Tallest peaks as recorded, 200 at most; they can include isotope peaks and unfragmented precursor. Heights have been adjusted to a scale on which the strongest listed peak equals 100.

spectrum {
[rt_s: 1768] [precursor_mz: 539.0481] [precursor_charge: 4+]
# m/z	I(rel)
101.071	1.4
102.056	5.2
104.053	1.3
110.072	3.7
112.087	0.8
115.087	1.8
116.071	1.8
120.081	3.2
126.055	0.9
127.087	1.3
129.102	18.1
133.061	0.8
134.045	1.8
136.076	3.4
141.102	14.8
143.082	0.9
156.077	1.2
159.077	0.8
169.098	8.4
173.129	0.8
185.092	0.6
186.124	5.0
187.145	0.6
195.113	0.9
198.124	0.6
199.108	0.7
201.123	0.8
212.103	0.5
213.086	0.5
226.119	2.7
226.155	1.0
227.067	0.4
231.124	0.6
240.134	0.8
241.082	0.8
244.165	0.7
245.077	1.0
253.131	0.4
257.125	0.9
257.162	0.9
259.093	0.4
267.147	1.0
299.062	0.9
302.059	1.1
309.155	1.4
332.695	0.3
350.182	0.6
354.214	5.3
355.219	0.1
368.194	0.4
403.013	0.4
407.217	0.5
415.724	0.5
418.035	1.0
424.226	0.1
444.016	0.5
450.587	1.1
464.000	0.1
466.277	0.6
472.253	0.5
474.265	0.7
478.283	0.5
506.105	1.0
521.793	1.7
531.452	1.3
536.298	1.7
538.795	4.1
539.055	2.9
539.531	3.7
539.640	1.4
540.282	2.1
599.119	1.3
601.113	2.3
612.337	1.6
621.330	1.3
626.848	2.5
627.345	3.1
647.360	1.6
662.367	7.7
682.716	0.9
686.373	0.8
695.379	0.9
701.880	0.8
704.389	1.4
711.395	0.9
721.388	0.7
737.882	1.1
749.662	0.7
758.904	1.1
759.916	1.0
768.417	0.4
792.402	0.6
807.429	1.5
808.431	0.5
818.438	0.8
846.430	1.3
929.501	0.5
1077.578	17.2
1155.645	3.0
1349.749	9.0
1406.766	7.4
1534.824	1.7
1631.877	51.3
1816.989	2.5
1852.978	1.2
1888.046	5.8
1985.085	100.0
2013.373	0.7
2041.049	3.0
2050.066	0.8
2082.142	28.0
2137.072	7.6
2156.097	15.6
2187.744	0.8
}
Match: APPAGKPQGPPPPPQGGRPPRP
Probability: 0.99
Molecular formula: C97H153N31O25 | Mass error: -1.0 ppm | Share of listed intensity explained: 67% | Organism: Homo sapiens | Precursor neutral mass: 2152.163 Da | Order not fixed by the main ion series: G5-K6, P12-R18, P19-R21
Identified fragments: y20 = 1985.085; y16 = 1631.877; y21 = 2082.142; b12-H2O = 1077.578; a2 = 141.102; y13 = 1349.749; b2 = 169.098; y20+++ = 662.367; y14 = 1406.766; y19 = 1888.046; int(KPQ) = 354.214; int(GK) = 186.124; y12++ M+1 = 627.345; y11 = 1155.645; int(PQ) = 226.119; y18 = 1816.989; y12++ = 626.848; y1 = 116.071; y15 = 1534.824; imm(Q) = 101.071; y13+++ = 450.587; int(KP) = 226.155; int(PP) = 195.113; int(AGK) = 257.162; y14-NH3++ = 695.379; imm(R-NH3) = 112.087; y4 = 466.277; int(PQ-CO) = 198.124; int(KPQ) M+1 = 355.219; y8-NH3++ = 424.226

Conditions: The sample was prepared from Homo sapiens. Sample conditions: material: jejunum biopsy tissue; extract: peptides, guanidine HCl homogenate, acetonitrile precipitation, HLB solid phase extraction, reduced and alkylated. Data were acquired on peptides that had not been treated with a protease. What were the spectra measured on? Q Exactive.